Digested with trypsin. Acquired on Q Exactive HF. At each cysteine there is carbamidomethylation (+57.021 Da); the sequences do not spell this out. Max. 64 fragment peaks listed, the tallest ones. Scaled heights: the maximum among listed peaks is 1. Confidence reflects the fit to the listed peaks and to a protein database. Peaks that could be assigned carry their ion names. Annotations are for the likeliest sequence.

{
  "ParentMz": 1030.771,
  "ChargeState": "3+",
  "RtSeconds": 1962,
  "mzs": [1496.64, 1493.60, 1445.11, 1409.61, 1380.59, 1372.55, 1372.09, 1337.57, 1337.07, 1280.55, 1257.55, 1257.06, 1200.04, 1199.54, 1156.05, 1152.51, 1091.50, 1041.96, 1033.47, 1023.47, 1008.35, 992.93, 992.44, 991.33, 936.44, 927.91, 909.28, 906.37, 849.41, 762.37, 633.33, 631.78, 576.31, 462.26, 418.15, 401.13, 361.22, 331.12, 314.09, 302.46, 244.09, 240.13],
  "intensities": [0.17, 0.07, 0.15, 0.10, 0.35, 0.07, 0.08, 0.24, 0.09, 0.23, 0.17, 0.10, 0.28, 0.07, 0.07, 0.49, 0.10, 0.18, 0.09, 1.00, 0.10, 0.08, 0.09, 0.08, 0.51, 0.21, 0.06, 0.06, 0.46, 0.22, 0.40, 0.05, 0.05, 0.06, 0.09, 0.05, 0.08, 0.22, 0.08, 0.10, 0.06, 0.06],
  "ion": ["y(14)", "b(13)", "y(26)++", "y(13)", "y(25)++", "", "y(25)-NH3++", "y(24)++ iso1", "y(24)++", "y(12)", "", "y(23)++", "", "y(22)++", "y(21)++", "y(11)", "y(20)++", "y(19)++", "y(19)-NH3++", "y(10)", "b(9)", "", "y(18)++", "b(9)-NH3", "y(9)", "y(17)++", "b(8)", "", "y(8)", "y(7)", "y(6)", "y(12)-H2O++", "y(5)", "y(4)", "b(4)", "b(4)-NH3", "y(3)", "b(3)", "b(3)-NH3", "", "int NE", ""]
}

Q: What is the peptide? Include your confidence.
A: SNESCDSEVVEKETSEQESSSEGNTSVR
Certainty: 99%

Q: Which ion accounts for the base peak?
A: The annotation at m/z 1023.47 is y(10), which stands for the last 10 residues (SSSEGNTSVR), charge 1+.